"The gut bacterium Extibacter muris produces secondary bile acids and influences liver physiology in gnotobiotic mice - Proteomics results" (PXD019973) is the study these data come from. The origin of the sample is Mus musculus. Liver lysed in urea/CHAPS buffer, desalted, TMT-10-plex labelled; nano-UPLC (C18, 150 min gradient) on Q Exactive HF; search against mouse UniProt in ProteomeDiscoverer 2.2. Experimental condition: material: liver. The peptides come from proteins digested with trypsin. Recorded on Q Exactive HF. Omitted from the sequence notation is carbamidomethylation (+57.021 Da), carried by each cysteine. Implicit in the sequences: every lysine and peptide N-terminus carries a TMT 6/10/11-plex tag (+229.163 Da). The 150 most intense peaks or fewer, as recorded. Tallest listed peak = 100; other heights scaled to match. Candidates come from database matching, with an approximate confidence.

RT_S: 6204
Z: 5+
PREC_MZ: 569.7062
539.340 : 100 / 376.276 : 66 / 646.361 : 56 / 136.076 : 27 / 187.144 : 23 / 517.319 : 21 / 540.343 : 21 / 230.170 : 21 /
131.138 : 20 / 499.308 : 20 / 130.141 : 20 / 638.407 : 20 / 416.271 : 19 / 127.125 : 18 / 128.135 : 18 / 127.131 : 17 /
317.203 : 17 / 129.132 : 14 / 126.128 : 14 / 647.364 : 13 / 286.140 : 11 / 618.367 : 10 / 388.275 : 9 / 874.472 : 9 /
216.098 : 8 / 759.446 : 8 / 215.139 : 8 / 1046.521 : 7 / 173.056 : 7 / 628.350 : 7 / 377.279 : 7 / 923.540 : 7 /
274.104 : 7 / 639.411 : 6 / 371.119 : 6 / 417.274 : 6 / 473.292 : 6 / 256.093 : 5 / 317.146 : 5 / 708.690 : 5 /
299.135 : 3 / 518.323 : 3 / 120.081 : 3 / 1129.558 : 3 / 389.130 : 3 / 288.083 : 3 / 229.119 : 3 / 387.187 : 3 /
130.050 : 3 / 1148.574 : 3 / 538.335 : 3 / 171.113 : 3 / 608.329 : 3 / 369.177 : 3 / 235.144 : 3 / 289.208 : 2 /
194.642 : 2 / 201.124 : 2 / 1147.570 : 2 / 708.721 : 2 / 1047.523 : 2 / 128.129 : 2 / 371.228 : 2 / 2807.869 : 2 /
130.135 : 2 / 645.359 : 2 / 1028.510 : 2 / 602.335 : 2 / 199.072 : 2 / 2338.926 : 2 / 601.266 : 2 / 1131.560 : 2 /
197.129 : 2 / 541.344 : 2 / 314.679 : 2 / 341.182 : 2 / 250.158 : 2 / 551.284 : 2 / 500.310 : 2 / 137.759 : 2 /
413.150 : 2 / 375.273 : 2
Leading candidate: SVTELN[Deamidated]GDTITNTMTLGDIVYK
Match probability: 99%
Competing matches: none close
Modifications: deamidation on N6 | Elemental formula: C118[13C]8H208N26[15N]2O43S | Error: +2.3 ppm | Bonds covered: 12 of 21 | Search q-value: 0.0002 | Protein: Fatty acid-binding protein, liver (Fabp1, P12710) | Organism: Mus musculus | Measured neutral mass: 2843.495 Da
Fragment ions: tag reporter 126.128 | tag reporter 127.125 | tag reporter 127.131 | tag reporter 128.129 | tag reporter 128.135 | tag reporter 129.132 | tag reporter 130.135 | tag reporter 130.141 | tag reporter 131.138 | imm. Y 136.076 | LG internal 171.113 | N[Deamidated]G internal 173.056 | TI-CO internal 187.144 | TI-H2O internal 197.129 | VT internal 201.124 | TI internal 215.139 | TN internal 216.098 | LN[Deamidated] internal 229.119 | cleaved tag 230.170 | GDT-H2O internal 256.093 | GDT internal 274.104 | LN[Deamidated]G internal 286.140 | N[Deamidated]GD internal 288.083 | a1 289.208 | TNT-H2O internal 299.135 | TNT internal 317.146 | b1 317.203 | y1 376.276 | y1 isotope 377.279 | GDTI internal 387.187 | a2 388.275 | N[Deamidated]GDT internal 389.130 | b2 416.271 | b2 isotope 417.274 | b3-H2O 499.308 | b3-H2O isotope 500.310 | b3 517.319 | b3 isotope 518.323 | y2 539.340 | y2 isotope 540.343 | y2 2nd isotope 541.344 | a4 618.367 | b4-H2O 628.350 | y3 638.407 | y3 isotope 639.411 | b4 646.361 | b4 isotope 647.364 | b5 759.446 | b6 874.472 | y6 923.540 | b8-H2O 1028.510 | b8 1046.521 | b8 isotope 1047.523 | b9-H2O 1129.558 | b9 1147.570 | b9 isotope 1148.574